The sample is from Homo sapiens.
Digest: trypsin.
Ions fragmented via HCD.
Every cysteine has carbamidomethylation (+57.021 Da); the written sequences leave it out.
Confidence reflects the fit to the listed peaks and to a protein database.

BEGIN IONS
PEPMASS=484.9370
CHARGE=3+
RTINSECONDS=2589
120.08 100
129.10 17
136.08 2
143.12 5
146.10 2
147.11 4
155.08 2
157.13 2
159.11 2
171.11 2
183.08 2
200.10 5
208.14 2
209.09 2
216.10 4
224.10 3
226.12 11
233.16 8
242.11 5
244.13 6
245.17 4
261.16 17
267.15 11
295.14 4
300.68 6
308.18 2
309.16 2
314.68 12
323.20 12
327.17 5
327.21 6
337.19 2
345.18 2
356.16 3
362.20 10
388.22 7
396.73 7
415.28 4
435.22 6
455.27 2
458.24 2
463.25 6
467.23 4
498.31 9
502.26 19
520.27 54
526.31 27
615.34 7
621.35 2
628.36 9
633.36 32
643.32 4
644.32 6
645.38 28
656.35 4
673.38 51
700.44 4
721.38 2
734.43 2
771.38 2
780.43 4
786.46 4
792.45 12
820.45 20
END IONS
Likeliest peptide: (ac)-RKAQFFLGTTNK
How sure: almost certain
Chemical formula: C66H105N19O18
Precursor error: +0.5 ppm
Intensity explained: 75%
Order taken from the database: R1-K2, A3-Q4
Identified fragments: [(120.08, "imm. F"), (520.27, "y5"), (673.38, "b5"), (633.36, "y6"), (645.38, "a5"), (526.31, "b4"), (820.45, "b6"), (502.26, "y5-H2O"), (261.16, "y2"), (129.10, "y1-H2O"), (792.45, "a6"), (267.15, "internal FF-CO"), (362.20, "y3"), (498.31, "a4"), (615.34, "y6-H2O"), (244.13, "y2-NH3"), (463.25, "y4"), (327.21, "b2"), (200.10, "internal AQ"), (143.12, "internal LG-CO"), (295.14, "internal FF"), (656.35, "b5-NH3"), (216.10, "internal TN"), (147.11, "y1"), (780.43, "y7"), (337.19, "b5^2+"), (171.11, "internal LG"), (345.18, "y3-NH3"), (308.18, "y6-H2O^2+")]